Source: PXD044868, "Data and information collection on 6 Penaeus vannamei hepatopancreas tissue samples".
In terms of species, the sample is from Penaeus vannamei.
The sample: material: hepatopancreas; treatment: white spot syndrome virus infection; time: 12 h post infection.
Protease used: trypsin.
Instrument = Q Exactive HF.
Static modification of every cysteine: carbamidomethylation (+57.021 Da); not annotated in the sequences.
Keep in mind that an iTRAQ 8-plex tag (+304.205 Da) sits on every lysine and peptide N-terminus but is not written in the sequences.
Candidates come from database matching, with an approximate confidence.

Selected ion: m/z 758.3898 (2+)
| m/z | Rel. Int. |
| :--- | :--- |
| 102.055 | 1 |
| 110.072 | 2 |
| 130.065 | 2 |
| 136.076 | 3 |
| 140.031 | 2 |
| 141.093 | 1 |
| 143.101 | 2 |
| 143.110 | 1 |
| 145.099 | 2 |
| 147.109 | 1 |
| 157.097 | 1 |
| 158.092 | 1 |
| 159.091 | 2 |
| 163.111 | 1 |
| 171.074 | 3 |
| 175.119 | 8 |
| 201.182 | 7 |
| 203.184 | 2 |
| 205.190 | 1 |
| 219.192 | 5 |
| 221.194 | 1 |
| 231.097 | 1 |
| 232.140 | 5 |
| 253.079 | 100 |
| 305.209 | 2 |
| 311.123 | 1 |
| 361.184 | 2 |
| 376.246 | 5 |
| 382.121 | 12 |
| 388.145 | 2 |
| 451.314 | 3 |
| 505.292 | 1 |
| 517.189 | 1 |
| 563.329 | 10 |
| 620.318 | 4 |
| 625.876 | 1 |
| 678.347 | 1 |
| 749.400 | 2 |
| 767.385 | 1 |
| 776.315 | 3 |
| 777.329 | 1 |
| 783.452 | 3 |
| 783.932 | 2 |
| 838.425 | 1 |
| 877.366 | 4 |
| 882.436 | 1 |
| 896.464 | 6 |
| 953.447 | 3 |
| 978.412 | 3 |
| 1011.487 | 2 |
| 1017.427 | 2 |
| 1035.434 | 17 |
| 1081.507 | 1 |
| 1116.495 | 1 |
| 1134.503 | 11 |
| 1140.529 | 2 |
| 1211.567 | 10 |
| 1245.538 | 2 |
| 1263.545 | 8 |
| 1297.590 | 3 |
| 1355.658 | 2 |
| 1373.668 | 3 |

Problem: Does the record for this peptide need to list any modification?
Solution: The answer is no.

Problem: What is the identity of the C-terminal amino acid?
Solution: Residue: arginine (R).

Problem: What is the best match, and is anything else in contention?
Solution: AEDFADQFLR
Probability correct: 99%

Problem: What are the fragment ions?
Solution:
Imm-E: 102.055
y1-NH3: 158.092
y1: 175.119
b1: 376.246
b2: 505.292
y4: 563.329
b3: 620.318
y5: 678.347
y6: 749.400
b4: 767.385
b5: 838.425
y7: 896.464
b6: 953.447
y8: 1011.487
b7: 1081.507
y9: 1140.529

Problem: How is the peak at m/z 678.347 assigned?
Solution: The annotation at m/z 678.347 is y5, which stands for the last 5 residues (DQFLR), charge 1+.

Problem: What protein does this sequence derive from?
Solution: Surfeit locus protein 4-like (C7M84_008002, A0A423TAR3), residues 11 to 20.